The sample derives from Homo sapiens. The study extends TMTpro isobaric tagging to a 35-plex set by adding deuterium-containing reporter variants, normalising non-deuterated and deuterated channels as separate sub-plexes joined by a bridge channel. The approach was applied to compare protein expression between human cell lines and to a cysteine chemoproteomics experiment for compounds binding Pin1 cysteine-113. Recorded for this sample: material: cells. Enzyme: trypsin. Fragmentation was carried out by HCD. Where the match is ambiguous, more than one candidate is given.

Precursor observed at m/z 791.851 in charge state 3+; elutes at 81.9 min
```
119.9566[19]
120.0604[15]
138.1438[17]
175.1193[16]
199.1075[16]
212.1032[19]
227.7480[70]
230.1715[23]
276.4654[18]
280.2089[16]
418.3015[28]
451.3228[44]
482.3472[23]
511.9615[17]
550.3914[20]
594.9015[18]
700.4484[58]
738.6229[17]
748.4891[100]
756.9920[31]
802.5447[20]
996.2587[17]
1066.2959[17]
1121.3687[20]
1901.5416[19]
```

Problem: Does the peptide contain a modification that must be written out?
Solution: Yes: a TMTpro tag on the N-terminus, a TMTpro tag on K3 and a TMTpro tag on K13.

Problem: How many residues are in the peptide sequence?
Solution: It has 13 residues.

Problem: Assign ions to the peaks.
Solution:
451.32,y1 +K(+304.21)
550.39,y2 +V
748.49,y4 +PT
418.30,b1 +(+304.21)-L
482.35,b3++ +LK(+304.21)
594.90,b5++ +PQ
700.45,b7++ +PN
756.99,b8++ +I
199.11,int. PT
212.10,int. PN

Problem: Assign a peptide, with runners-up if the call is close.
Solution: (+304.21)-LLK(+304.21)PQPNIIPTVK(+304.21)
Conf.: 99%

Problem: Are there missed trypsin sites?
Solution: Missed sites: 0.

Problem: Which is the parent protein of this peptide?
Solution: Translocation protein SEC63 homolog (SEC63, Q9UGP8), residues 63 to 75.

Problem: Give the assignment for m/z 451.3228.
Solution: At m/z 451.3228 the ion is y1, which denotes the last residue (K), charge 1+.

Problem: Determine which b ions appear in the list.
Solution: b1, b3, b5, b7 and b8.